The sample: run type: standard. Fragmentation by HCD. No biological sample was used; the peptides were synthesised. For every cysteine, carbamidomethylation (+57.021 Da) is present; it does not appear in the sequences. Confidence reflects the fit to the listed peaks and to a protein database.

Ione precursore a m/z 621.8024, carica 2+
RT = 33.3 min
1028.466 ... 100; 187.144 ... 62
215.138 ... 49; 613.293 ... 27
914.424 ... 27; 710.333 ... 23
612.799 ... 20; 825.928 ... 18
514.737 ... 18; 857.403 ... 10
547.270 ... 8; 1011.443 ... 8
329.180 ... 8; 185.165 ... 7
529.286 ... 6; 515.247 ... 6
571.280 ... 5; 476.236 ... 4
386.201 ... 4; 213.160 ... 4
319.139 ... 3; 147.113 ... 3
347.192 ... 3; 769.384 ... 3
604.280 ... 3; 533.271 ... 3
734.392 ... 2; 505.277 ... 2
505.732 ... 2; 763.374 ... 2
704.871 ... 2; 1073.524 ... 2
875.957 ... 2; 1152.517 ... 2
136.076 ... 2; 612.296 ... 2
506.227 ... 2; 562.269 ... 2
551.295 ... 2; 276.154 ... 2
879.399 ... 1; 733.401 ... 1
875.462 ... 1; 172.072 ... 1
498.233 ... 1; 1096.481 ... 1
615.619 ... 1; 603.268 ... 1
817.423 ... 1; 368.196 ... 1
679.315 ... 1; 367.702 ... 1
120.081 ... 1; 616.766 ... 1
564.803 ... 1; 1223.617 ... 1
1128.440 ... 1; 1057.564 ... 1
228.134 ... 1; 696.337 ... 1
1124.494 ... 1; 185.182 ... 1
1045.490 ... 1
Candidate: TLNGFYAEAEK
Est. probability: 0.99
Other candidates: none in contention
Mods: none
Precursor mass error: -2.1 ppm
Backbone bonds with an ion: 10 of 10
Precursor neutral mass: 1241.590 Da
Residues whose order the peaks leave open: none
Ion assignments: 147.113 y_1 +K; 276.154 y_2 +E; 347.192 y_3 +A; 476.236 y_4 +E; 547.270 y_5 +A; 710.333 y_6 +Y; 857.403 y_7 +F; 914.424 y_8 +G; 1028.466 y_9 +N; 514.737 y_9^2; 571.280 y_10^2 +L; 215.138 b_2 +TL; 329.180 b_3 +N; 386.201 b_4 +G; 533.271 b_5 +F; 696.337 b_6 +Y; 1096.481 b_10; 1011.443 y_9-NH3; 505.732 y_9-H2O^2; 506.227 y_9-NH3^2; 562.269 y_10-H2O^2; 368.196 b_4-H2O; 679.315 b_6-NH3; 187.144 a_2; 505.277 a_5; 612.799 prec-H2O^2; 613.293 prec-NH3^2; 172.072 int NG; 228.134 int LN; 319.139 int NGF; 120.081 immonium F; 136.076 immonium Y